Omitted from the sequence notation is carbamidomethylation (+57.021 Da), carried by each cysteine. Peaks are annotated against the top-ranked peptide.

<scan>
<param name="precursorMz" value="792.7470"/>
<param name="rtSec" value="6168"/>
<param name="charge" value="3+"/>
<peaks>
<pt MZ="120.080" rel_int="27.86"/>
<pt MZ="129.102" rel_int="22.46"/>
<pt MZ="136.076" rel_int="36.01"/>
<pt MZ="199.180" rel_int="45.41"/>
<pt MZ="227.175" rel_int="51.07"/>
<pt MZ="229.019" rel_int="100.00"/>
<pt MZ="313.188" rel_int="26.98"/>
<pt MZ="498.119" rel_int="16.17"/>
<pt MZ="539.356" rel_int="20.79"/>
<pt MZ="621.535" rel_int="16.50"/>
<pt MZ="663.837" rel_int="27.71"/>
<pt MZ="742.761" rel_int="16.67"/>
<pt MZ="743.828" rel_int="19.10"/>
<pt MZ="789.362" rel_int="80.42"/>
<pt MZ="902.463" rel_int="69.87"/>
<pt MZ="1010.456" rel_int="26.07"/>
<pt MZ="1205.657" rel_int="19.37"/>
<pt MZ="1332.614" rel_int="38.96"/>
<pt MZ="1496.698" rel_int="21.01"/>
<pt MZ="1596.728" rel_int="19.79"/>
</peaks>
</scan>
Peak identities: 789.36 is y(7), 902.46 is y(8), 1332.61 is y(12), 1596.73 is y(14), 227.18 is b(2), 539.36 is b(5), 129.10 is y(1)-H2O, 199.18 is a(2), 313.19 is LQA internal, 136.08 is imm Y
Best match: LLLQALQTYSDDILSSETHTK
Probability correct: 0.90
Modified residues: none; Formula: C104H170N26O37; Mass error: -1.2 ppm; Matched intensity: 59%; Bond coverage: 6 of 20; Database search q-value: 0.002; Order taken from the database: L3-A5, L6-Q7, T8-Y9, S10-I13, S15-K21

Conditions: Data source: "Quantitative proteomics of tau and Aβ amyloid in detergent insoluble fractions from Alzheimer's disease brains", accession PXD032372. Species: Homo sapiens. Sample conditions: material: frontal cortex; clinical group: Alzheimer's disease. The enzyme used for digestion was trypsin. Fragmentation was carried out by HCD, with Orbitrap Eclipse as the instrument.